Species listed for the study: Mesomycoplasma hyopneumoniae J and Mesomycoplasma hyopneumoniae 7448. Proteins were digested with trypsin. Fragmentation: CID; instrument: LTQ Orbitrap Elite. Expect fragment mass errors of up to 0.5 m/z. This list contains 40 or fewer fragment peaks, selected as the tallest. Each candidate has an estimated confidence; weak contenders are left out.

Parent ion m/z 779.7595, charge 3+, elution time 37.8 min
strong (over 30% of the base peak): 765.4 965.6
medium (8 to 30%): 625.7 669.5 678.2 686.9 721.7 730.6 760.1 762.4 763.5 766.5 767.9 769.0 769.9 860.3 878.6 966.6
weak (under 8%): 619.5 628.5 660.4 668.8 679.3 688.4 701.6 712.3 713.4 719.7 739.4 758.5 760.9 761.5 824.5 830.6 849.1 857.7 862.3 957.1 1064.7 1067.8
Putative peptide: TKINLSNQSVSTVSLPFLGM(+15.99)GK, fairly high, 90%
Formula: C102H173N27O33S
Precursor mass error: +6.7 ppm
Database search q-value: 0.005
Protein's organism: Mesomycoplasma hyopneumoniae
Residues whose order the peaks leave open: T1-T12, P16-K22
Assigned peaks: 686.9 b(13)(2+), 721.7 b(14)-H2O(2+), 730.6 b(14)(2+), 765.4 y(7), 766.5 y(7) M+1, 878.6 y(8), 965.6 y(9), 966.6 y(9) M+1, 1064.7 y(10)